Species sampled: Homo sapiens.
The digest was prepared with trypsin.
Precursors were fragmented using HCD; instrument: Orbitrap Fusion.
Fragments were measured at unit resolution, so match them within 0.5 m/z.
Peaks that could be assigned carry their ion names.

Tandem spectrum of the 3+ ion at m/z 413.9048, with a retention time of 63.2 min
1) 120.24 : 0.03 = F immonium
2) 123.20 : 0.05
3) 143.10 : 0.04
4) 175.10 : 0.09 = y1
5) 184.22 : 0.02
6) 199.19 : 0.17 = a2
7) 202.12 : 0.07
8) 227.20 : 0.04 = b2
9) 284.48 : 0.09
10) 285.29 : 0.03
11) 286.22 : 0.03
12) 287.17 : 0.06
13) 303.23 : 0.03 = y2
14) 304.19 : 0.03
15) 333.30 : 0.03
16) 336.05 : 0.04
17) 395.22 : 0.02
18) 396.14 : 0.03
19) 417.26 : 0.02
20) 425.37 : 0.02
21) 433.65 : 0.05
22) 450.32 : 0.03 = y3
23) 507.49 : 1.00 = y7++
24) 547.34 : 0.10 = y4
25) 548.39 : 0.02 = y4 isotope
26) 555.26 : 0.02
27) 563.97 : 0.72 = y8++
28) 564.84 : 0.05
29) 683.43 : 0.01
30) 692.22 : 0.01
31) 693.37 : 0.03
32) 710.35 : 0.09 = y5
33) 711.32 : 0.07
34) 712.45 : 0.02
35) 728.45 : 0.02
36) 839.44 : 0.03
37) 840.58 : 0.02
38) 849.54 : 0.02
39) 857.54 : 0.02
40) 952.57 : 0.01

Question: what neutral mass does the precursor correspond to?
(m/z − 1.00728) × 3 = 1238.693 Da.

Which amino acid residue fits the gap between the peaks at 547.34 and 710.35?
The separation is 163.01, consistent with tyrosine (Y) at residue mass 163.06.

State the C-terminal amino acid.
Arginine (R).

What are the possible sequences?
LLFRYPFQR [0.99]

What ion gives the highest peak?
The signal at m/z 507.49 corresponds to y7++, namely the last 7 residues (FRYPFQR), charge 2+.

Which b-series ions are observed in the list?
b2.

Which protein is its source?
GATOR1 complex protein NPRL3 (NPRL3, Q12980), residues 22 to 30.